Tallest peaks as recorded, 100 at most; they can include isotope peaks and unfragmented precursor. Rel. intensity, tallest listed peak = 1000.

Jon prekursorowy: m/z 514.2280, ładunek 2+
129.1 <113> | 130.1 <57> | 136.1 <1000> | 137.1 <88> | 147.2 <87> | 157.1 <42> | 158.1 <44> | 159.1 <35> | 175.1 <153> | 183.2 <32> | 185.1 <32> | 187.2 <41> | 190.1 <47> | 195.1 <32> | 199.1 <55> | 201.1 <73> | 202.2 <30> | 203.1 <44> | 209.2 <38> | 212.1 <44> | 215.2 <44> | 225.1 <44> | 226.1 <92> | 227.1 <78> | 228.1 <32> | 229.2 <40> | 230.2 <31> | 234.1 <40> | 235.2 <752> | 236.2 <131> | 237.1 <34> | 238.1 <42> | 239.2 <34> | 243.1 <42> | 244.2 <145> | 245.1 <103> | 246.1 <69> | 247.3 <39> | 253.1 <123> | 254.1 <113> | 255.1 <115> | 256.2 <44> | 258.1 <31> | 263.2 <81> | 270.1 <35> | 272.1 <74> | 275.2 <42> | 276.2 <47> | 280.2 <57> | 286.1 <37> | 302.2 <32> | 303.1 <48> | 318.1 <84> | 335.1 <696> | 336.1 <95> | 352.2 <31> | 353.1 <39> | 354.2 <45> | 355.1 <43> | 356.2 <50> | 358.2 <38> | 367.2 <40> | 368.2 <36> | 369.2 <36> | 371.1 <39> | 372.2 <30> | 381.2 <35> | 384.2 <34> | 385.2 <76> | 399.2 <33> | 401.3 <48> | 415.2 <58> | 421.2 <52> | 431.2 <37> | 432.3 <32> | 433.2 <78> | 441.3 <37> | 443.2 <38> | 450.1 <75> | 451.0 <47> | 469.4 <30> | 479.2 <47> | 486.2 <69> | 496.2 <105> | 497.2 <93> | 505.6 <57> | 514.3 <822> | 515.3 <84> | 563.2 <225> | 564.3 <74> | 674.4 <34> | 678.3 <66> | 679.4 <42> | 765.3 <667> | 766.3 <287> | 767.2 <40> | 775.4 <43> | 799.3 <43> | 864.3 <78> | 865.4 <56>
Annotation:
| m/z | ion |
|---|---|
| 175.1 | y1+ +R |
| 335.1 | y2+ +C[+57.0215] |
| 450.1 | y3+ +D |
| 563.2 | y4+ +I |
| 678.3 | y5+ +D |
| 765.3 | y6+ +S |
| 864.3 | y7+ +V |
| 263.2 | b2+ +YV |
| 157.1 | y1-H2O+ |
| 158.1 | y1-NH3+ |
| 318.1 | y2-NH3+ |
| 235.2 | a2+ |
| 564.3 | y4+ M+1 |
| 766.3 | y6+ M+1 |
ID: YVSDIDC[+57.0215]R (0.99)
Calculated mass: 1026.4440 Da | Precursor mass error: -2.5 ppm | Bond coverage: 7 of 7 | Protein: Glutamate--cysteine ligase catalytic subunit (GCLC, P48506) | Position in protein: 289-296 | Observed mass: 1026.441 Da

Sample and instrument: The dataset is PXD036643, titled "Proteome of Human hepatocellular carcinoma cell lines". Sample species: Homo sapiens. Experimental condition: run type: fraction series; strain: HCCLM3; material: cultured cells; health: hepatocellular carcinoma; medium: DMEM with 10% fetal bovine serum; extract: whole-cell lysate tryptic peptides, high-pH reversed-phase fractionated; fraction: 1. Proteolysis was carried out with trypsin. Acquired on Q Exactive HF with HCD. Fragment m/z values are accurate only to about 0.5.